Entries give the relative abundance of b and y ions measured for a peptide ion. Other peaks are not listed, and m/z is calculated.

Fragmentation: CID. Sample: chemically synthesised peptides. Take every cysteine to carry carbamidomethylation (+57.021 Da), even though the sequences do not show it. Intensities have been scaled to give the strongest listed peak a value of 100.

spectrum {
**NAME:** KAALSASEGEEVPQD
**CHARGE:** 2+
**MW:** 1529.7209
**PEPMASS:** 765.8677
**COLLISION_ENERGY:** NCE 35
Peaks
    1172.5793 100 (b12)
    359.1561 52 (y3)
    699.3490 10 (b14^2)
    1073.5110 6 (b11)
    458.2245 3 (y4)
    542.3297 3 (b6)
    635.3197 2 (b13^2)
    758.4043 2 (b8)
    902.3738 2 (y8)
    944.4683 2 (b10)
    989.4058 2 (y9)
    1147.4750 2 (y11)
    384.2605 1 (b4)
    587.2672 1 (y5)
}

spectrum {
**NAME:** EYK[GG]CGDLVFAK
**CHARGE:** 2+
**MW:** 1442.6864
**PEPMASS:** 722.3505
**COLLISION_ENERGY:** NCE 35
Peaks
    576.2975 100 (y9^2)
    909.4499 81 (y8)
    365.2183 62 (y3)
    749.4192 36 (y7)
    535.2511 29 (b3)
    577.3708 22 (y5)
    657.8292 19 (y10^2)
    464.2867 18 (y4)
    1079.4827 10 (b8)
    692.3978 8 (y6)
    218.1499 7 (y2)
    695.2817 6 (b4)
    1226.5510 6 (b9)
    867.3301 5 (b6)
    1297.5881 5 (b10)
    1151.5878 4 (y9)
    434.1687 2 (b6^2)
    649.2977 2 (b10^2)
    752.3032 2 (b5)
    980.4142 2 (b7)
}

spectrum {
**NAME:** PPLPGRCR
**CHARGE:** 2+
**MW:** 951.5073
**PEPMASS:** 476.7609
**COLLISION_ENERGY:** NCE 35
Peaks
    428.2345 100 (y7^2)
    645.3250 40 (y5)
    379.7081 28 (y6^2)
    323.1661 19 (y5^2)
    308.1969 18 (b3)
    462.2711 13 (b5)
    175.1190 7 (y1)
    758.4090 7 (y6)
    389.7051 6 (b7^2)
    618.3722 6 (b6)
    855.4618 6 (y7)
    335.1496 5 (y2)
    778.4028 5 (b7)
    195.1128 4 (b2)
    548.2722 3 (y4)
    405.2496 2 (b4)
    491.2507 2 (y3)
    274.6397 1 (y4^2)
}

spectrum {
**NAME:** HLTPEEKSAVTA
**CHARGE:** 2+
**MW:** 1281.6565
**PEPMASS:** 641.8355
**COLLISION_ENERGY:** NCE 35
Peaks
    1032.5208 100 (y10)
    931.4731 84 (y9)
    251.1503 73 (b2)
    597.3117 56 (b11^2)
    290.1711 52 (y3)
    352.1979 45 (b3)
    546.7878 42 (b10^2)
    707.3359 27 (b6)
    1092.5684 21 (b10)
    705.3777 13 (y7)
    466.2402 11 (y9^2)
    835.4308 10 (b7)
    1145.6049 10 (y11)
    497.2536 8 (b9^2)
    353.1925 6 (y7^2)
    578.2933 5 (b5)
    993.5000 5 (b9)
    449.2507 3 (b4)
    922.4629 2 (b8)
}

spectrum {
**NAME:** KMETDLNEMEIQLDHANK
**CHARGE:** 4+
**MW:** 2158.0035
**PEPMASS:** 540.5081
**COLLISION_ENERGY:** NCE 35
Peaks
    599.7979 100 (y10^2)
    481.2184 76 (b8^2)
    664.3192 65 (y11^2)
    469.7563 62 (y8^2)
    721.3406 56 (y12^2)
    605.2599 35 (b5)
    534.2776 30 (y9^2)
    718.3440 24 (b6)
    518.9242 17 (y13^3)
    400.2010 16 (y10^3)
    697.3628 16 (y6)
    413.2143 15 (y7^2)
    677.6434 12 (y17^3)
    611.2599 11 (b10^2)
    359.6756 10 (b6^2)
    633.9633 9 (y16^3)
    961.4295 9 (b8)
    416.6971 8 (b7^2)
    584.2787 8 (y5)
    832.3869 8 (b7)
    389.1853 7 (b3)
    443.2152 7 (y11^3)
    490.2330 7 (b4)
    671.6399 7 (b17^3)
    469.2518 6 (y4)
    667.8019 6 (b11^2)
    260.1427 5 (b2)
    590.9491 5 (y15^3)
    261.1557 4 (y2)
    349.1850 4 (y6^2)
    777.8827 4 (y13^2)
    356.5208 3 (y9^3)
    557.2665 3 (y14^3)
    731.8312 3 (b12^2)
    292.6430 2 (y5^2)
    303.1336 2 (b5^2)
    313.5067 2 (y8^3)
    788.3733 2 (b13^2)
    825.4213 2 (y7)
    835.3961 2 (y14^2)
    245.6201 1 (b4^2)
    275.8120 1 (y7^3)
    332.1928 1 (y3)
    546.7386 1 (b9^2)
    950.4413 1 (y16^2)
}